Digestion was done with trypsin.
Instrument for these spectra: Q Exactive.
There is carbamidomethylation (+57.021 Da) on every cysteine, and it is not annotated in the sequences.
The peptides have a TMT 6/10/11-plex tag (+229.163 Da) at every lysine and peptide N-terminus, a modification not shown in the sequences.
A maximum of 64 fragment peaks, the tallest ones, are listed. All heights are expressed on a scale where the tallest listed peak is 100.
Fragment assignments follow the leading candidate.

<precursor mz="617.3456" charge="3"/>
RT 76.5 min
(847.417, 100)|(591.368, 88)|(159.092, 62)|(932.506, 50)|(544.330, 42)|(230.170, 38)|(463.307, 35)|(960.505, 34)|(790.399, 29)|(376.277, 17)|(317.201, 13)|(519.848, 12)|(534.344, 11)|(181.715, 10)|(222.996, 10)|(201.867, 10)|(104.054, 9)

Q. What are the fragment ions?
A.
- 104.054: imm(M)
- 159.092: imm(W)
- 230.170: cleaved tag
- 317.201: b1
- 376.277: y1
- 463.307: y2
- 534.344: y3
- 544.330: b3
- 591.368: y4
- 790.399: b5
- 847.417: b6
- 932.506: a7
- 960.505: b7

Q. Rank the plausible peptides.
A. SVQMDGLLWGASK
How sure: very high

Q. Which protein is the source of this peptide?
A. Eukaryotic translation elongation factor 1 delta b (Guanine nucleotide exchange protein) isoform X1 (eef1db, A0A8M2B7W1), residues 517 to 529 (shared; other genes: 1).

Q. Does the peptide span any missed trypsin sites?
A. Zero missed sites.